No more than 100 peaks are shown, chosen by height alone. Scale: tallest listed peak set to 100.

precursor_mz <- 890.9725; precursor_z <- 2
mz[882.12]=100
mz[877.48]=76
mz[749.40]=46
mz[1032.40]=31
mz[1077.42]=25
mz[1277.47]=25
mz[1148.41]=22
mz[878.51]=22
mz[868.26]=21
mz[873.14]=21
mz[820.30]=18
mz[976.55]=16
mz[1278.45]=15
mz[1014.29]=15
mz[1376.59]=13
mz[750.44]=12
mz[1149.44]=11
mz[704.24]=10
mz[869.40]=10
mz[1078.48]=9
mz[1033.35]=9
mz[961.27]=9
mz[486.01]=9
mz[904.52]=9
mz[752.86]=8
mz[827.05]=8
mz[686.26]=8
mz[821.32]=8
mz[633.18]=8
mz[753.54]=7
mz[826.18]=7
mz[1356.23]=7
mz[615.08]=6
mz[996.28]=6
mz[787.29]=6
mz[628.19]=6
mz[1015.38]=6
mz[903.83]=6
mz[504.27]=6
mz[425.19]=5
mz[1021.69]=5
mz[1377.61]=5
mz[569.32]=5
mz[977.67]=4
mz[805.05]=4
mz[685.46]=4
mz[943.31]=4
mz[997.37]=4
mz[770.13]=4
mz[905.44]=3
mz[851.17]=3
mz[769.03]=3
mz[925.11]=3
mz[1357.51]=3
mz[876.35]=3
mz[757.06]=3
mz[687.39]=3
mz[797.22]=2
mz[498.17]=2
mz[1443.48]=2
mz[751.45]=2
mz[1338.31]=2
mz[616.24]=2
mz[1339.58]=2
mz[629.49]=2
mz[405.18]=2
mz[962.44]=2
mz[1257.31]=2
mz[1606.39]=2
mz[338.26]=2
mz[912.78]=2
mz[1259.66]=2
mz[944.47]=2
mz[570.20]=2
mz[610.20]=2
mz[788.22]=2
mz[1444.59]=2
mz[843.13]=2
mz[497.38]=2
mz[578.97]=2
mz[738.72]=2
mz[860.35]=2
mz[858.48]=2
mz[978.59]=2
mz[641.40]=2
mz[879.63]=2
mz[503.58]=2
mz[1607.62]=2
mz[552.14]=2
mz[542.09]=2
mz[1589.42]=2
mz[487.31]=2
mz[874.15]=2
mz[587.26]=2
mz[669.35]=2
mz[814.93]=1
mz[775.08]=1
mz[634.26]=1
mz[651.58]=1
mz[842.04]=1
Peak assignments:
m/z 425.19: y3 +SYR
m/z 749.40: y6 +PQV
m/z 820.30: y7 +A
m/z 877.48: y8 +G
m/z 976.55: y9 +V
m/z 1077.42: y10 +T
m/z 1148.41: y11 +A
m/z 1277.47: y12 +E
m/z 1376.59: y13 +V
m/z 752.86: y14^2 +K
m/z 405.18: b3 +EFK
m/z 504.27: b4 +V
m/z 633.18: b5 +E
m/z 704.24: b6 +A
m/z 904.52: b8 +TV
m/z 961.27: b9 +G
m/z 1032.40: b10 +A
m/z 1443.48: b14
m/z 486.01: b4-H2O
m/z 615.08: b5-H2O
m/z 686.26: b6-H2O
m/z 787.29: b7-H2O
m/z 943.31: b9-H2O
m/z 1014.29: b10-H2O
m/z 1339.58: b13-NH3
m/z 876.35: a8
m/z 882.12: precursor-H2O^2
m/z 750.44: y6 iso1
m/z 821.32: y7 iso1
m/z 878.51: y8 iso1
m/z 905.44: b8 iso1
m/z 962.44: b9 iso1
m/z 977.67: y9 iso1
m/z 1033.35: b10 iso1
m/z 1078.48: y10 iso1
m/z 1149.44: y11 iso1
m/z 1278.45: y12 iso1
m/z 1377.61: y13 iso1
m/z 1444.59: b14 iso1
Rank 1: EFKVEATVGAPQVSYR, probability 0.99
Theoretical neutral mass: 1779.9155 Da; Precursor error: +8.4 ppm; Intensity explained: 73%; Backbone bonds with an ion: 11 of 15; Source protein: Elongation factor G (fusA, A0A2T5IP98); Observed mass: 1779.930 Da

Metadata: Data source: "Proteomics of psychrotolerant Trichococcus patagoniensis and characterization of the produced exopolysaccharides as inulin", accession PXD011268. The sample originates from Trichococcus patagoniensis. The study examines cold adaptation in the psychrotolerant bacterium Trichococcus patagoniensis, which grows best at 30 °C but can grow below 0 °C and produces exopolysaccharide in the cold. Proteomes of cells grown at 0 °C and 30 °C were compared in quadruplicate cultures. Each sample was split into 4 gel slices, and the exopolysaccharide was characterised. Experimental condition: strain: DSM 18806T; material: cells; treatment: growth at 0 °C; extract: French press lysate, in-gel tryptic digest; fraction: gel slice b. Proteolysis was carried out with trypsin. The instrument was LTQ Orbitrap, and the fragmentation method was CID. Fragment m/z values are accurate only to about 0.5.